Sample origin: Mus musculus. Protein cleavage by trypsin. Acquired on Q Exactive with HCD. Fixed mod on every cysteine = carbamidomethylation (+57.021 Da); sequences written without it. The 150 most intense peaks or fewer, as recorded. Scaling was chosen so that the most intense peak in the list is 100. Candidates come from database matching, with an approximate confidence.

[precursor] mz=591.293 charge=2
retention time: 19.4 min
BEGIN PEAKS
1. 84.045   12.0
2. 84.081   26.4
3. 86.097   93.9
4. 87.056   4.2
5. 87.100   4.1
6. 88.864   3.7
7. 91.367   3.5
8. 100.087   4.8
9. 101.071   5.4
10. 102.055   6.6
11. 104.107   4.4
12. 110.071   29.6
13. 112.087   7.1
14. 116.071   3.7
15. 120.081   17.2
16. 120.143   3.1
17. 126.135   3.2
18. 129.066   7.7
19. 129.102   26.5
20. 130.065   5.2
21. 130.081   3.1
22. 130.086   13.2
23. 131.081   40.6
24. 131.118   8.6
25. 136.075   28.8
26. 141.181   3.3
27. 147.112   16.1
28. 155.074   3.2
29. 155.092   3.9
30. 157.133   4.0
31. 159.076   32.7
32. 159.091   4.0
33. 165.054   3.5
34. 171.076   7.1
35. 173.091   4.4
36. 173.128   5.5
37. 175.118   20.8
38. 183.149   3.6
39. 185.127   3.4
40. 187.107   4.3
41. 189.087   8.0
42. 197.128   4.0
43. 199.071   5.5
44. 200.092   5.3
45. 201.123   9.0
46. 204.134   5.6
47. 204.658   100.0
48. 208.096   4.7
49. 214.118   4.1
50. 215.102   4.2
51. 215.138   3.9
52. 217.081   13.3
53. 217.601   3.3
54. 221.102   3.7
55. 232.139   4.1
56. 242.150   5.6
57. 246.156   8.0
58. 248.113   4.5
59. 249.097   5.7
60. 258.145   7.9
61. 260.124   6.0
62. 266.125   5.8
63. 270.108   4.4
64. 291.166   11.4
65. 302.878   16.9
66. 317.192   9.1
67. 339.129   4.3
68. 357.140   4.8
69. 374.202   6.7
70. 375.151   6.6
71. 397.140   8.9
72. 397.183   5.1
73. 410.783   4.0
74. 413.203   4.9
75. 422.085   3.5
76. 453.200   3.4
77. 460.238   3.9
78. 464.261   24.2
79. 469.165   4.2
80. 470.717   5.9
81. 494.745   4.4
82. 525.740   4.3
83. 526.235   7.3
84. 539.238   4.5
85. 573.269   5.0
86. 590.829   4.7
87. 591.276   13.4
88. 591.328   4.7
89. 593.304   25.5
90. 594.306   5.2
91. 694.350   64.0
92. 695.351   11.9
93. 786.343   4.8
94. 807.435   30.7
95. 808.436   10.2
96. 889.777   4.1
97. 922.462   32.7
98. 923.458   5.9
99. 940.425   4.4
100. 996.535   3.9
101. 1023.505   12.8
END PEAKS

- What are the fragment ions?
  immonium E-H2O: 84.045
immonium L/I: 86.097
immonium L/I isotope: 87.100
immonium E: 102.055
immonium R-NH3: 112.087
immonium F: 120.081
a2: 131.081
b2: 159.076
int. AT: 173.091
y1: 175.118
int. TD-CO: 189.087
int. LT-H2O: 197.128
int. TD-H2O: 199.071
int. LT: 215.138
int. TD: 217.081
y2: 246.156
b3: 260.124
y3: 317.192
b4-H2O: 357.140
b4: 375.151
y4: 464.261
y5: 593.304
y5 isotope: 594.306
y6: 694.350
y6 isotope: 695.351
y7: 807.435
y7 isotope: 808.436
y8: 922.462
y8 isotope: 923.458
y9: 1023.505

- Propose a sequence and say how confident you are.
  SATDLTEFAAR
ID confidence: firm
Lower-ranked matches: none in contention